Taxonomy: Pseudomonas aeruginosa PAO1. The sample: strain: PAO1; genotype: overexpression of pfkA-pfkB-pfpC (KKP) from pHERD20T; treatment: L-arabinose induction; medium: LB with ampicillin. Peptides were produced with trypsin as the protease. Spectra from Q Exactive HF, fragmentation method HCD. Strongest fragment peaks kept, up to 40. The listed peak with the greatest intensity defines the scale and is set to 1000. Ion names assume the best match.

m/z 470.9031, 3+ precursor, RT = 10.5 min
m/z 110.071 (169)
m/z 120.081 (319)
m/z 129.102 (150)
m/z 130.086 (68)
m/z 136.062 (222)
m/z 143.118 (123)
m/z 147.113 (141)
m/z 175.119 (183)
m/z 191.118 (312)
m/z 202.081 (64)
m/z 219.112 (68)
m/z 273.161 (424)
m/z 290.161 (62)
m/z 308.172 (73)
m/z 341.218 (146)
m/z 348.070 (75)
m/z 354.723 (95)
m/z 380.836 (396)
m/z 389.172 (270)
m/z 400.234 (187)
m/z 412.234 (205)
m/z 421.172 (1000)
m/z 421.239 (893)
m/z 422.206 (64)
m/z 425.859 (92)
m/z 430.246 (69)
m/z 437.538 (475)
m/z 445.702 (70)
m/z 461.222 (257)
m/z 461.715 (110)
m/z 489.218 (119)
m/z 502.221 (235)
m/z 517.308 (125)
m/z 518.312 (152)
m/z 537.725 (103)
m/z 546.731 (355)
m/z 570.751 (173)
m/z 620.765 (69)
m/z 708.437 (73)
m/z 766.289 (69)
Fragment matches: 129.102 -> y1-H2O, 130.086 -> y1-NH3, 147.113 -> y1, 202.081 -> b2, 341.218 -> y3, 354.723 -> y7^2, 708.437 -> y7
Call: SNQDSGNPAAKPPK (prob. 0.90)
Modified residues: none | Molecular formula: C58H95N19O22 | Theoretical neutral mass: 1409.6899 Da | Matched intensity: 9% | Cleavages seen: 4 of 13 | Protein: Transcription antitermination protein NusB (nusB, Q9HWX6) | Species: Pseudomonas aeruginosa | Measured neutral mass: 1409.687 Da | Order not fixed by the main ion series: S1-N2, Q3-N7, P8-K11